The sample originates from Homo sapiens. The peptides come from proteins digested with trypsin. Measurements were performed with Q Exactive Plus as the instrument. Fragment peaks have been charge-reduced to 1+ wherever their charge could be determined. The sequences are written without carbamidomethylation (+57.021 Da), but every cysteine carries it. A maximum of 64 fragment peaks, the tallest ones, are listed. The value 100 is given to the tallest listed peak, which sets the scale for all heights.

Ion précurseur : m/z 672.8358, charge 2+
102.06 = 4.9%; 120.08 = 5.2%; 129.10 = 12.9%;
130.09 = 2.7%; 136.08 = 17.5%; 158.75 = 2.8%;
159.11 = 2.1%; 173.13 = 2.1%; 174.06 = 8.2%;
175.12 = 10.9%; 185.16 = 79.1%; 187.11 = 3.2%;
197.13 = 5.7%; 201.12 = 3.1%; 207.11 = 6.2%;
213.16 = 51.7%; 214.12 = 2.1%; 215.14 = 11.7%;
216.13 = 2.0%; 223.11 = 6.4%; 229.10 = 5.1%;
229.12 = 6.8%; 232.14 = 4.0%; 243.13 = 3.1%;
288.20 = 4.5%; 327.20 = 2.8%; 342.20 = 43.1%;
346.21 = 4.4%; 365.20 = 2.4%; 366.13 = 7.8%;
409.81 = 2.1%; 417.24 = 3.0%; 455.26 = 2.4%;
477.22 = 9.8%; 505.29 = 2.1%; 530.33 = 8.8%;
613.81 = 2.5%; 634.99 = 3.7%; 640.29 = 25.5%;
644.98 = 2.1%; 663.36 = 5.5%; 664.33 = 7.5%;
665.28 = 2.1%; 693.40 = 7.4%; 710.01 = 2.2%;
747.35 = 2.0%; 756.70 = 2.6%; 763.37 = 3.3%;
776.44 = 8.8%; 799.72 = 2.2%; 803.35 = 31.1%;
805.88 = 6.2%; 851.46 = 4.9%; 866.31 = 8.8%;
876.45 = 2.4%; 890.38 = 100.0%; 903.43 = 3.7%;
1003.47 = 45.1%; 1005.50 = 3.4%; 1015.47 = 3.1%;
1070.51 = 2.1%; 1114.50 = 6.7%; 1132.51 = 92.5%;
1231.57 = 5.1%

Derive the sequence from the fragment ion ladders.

In neutral form, the 2+ precursor at m/z 672.8358 has a mass of 1343.657 Da.

The y ions, taken from the C-terminus, build up from water plus a proton (19.018):
y1 175.12: +156.10 = R
y2 232.14: +57.02 = G
y4 477.22: +245.08 = possibly M + N
y5 640.29: +163.07 = Y
y6 803.35: +163.06 = Y
y7 890.38: +87.03 = S
y8 1003.47: +113.09 = L/I
y9 1132.51: +129.04 = E
y10 1231.57: +99.06 = V
Gap from the last y ion to MH+: 113.09 = L/I

Reading the b ions from the N-terminus, with a proton (1.007) as the start:
b2 213.16: +212.15 = possibly L/I + V
b3 342.20: +129.04 = E

The steps fix LVELSYY{245.08}GR, where a mass stands for residues that they leave open. Leu and Ile weigh the same, so both are written L.

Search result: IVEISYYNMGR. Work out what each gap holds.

- NM: calculated 245.083, observed 245.08
Calculated mass 1343.654 Da; observed 1343.657 Da.

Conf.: secure
Identified fragments:
  175.12 y1+ +R
  232.14 y2+ +G
  477.22 y4+ +NM
  640.29 y5+ +Y
  803.35 y6+ +Y
  890.38 y7+ +S
  1003.47 y8+ +I
  1132.51 y9+ +E
  1231.57 y10+ +V
  213.16 b2+ +IV
  342.20 b3+ +E
  1114.50 y9-H2O+
  185.16 a2+
  173.13 IS-CO internal
  201.12 IS internal
  215.14 EI-CO internal
  229.12 VE internal
  243.13 EI internal
  102.06 immonium E
  136.08 immonium Y